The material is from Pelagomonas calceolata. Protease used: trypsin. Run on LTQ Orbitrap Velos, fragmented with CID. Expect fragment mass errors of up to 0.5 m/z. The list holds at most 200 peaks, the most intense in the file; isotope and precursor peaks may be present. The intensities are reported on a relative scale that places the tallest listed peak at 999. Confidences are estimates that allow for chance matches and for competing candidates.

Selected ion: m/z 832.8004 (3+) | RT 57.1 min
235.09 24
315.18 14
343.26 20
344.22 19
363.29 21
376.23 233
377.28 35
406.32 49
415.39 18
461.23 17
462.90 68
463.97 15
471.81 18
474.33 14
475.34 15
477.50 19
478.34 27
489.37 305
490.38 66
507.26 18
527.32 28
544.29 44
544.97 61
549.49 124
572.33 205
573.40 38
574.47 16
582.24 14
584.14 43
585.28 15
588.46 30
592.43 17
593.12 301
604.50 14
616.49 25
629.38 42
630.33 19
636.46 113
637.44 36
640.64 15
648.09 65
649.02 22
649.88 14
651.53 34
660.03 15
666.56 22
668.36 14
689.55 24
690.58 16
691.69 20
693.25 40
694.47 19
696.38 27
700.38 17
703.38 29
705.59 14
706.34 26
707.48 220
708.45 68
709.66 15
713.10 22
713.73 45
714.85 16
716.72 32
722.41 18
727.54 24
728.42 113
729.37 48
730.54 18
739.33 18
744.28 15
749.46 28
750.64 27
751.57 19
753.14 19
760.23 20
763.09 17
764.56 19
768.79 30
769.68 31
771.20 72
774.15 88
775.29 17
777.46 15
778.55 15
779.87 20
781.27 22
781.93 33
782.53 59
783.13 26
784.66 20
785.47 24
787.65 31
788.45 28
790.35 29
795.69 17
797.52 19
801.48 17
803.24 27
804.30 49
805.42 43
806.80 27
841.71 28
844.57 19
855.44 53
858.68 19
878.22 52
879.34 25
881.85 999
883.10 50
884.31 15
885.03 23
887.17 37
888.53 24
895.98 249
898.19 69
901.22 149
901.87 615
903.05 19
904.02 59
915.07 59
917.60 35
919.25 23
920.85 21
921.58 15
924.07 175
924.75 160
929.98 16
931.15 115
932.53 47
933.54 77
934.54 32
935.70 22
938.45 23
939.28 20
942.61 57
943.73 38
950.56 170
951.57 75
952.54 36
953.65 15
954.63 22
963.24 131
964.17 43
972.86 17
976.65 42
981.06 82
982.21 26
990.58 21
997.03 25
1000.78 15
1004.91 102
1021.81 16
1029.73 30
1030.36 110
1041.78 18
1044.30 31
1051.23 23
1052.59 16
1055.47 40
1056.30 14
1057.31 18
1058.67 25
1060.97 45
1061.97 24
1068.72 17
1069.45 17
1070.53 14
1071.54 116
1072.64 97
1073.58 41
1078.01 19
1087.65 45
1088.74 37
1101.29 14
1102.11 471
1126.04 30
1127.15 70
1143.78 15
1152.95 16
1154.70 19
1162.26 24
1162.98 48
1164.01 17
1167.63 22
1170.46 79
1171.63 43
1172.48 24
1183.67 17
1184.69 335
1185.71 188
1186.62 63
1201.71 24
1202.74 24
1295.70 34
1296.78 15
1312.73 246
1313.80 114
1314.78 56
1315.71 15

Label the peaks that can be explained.
376.23 is y1; 489.37 is y2; 636.46 is y3; 707.48 is y4; 950.56 is y6; 1087.65 is y7; 885.03 is y13++; 963.24 is y15++; 572.33 is b3; 629.38 is b4; 728.42 is b5; 942.61 is b7; 1071.54 is b8; 593.12 is b9++; 774.15 is b12++; 931.15 is b15++; 1004.91 is b16++; 932.53 is y6-H2O; 1184.69 is y8 or b9; 1312.73 is y9 or b10; 377.28 is y1 13C; 490.38 is y2 13C; 573.40 is b3 13C; 630.33 is b4 13C; 637.44 is y3 13C; 708.45 is y4 13C; 729.37 is b5 13C; 943.73 is b7 13C; 951.57 is y6 13C; 1072.64 is b8 13C; 1088.74 is y7 13C

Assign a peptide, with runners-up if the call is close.
[TMT6plex]-LNDGVTIELQPHQDAFLK[TMT6plex] (0.99)

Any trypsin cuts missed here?
No site was missed.

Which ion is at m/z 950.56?
Peak at m/z 950.56, assigned y6: the last 6 residues (QDAFLK), charge 1+.

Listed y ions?
y1, y2, y3, y4, y6, y7, y13 and y15.

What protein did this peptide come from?
DUF4116 domain-containing protein (PECAL_5P21700, A0A8J2T1B5), residues 552 to 569.